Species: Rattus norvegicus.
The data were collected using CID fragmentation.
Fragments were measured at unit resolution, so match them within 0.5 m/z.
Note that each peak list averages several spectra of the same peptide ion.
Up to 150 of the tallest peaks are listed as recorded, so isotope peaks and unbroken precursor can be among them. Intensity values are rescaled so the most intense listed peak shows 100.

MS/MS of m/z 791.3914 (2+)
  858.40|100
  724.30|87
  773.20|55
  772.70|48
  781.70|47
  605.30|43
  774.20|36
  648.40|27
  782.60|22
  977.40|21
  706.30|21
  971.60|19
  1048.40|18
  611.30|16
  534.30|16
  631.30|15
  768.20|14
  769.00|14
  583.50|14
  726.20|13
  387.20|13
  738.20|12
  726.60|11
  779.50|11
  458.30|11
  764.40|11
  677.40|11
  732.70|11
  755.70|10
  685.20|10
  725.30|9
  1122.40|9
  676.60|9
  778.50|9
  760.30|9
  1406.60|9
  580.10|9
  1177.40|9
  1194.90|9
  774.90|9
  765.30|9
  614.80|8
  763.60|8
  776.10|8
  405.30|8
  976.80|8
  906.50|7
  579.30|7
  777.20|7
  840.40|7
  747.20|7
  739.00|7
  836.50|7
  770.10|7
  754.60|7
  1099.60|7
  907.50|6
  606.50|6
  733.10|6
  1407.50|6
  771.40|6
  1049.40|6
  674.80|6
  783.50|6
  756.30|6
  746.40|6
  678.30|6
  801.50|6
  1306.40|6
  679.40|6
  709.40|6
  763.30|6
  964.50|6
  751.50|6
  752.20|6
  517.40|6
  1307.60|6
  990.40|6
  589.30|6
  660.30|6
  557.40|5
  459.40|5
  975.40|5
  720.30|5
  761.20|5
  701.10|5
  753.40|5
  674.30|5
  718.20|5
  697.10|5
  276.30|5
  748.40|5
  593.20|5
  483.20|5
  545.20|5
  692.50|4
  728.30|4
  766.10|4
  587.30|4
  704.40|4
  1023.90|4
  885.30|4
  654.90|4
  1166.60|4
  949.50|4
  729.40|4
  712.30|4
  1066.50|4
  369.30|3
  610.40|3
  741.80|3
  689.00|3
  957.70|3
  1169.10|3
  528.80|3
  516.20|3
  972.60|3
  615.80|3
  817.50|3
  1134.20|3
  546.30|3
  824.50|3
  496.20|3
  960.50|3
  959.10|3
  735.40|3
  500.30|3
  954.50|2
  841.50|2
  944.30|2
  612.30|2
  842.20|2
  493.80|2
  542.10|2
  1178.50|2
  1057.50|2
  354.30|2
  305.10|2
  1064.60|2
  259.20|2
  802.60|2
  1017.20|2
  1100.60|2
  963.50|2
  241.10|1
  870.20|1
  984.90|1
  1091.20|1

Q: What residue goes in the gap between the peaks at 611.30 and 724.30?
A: They sit 113.00 apart, and that matches leucine or isoleucine (L/I) (residue mass 113.08).

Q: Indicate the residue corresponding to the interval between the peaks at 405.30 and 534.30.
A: That is a gap of 129.00, so it matches glutamate (E) (residue mass 129.04).

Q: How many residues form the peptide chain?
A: Number of residues: 14.

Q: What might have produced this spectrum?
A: E(-18.01)LEEQLGPVAEETR
Confidence: almost certain

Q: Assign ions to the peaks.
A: 858.40 y8 | 724.30 b6 | 605.30 y5 | 977.40 b9 | 706.30 b6-H2O | 971.60 y9 | 1048.40 b10 | 611.30 b5 | 534.30 y4 | 387.20 y3-H2O | 764.40 b7-NH3 | 725.30 b6 13C | 1177.40 b11 | 614.80 y11++ | 405.30 y3 | 840.40 y8-H2O | 1099.60 y10 | 1049.40 b10 13C | 801.50 y7 | 763.30 b7-H2O | 276.30 y2 | 593.20 b5-H2O | 483.20 b4 | 587.30 y5-H2O | 704.40 y6 | 972.60 y9 13C | 960.50 b9-NH3 | 954.50 y9-NH3 | 612.30 b5 13C | 1178.50 b11 13C | 354.30 b3 | 259.20 y2-NH3 | 802.60 y7 13C | 1100.60 y10 13C

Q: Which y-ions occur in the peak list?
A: y2, y3, y4, y5, y6, y7, y8, y9, y10 and y11.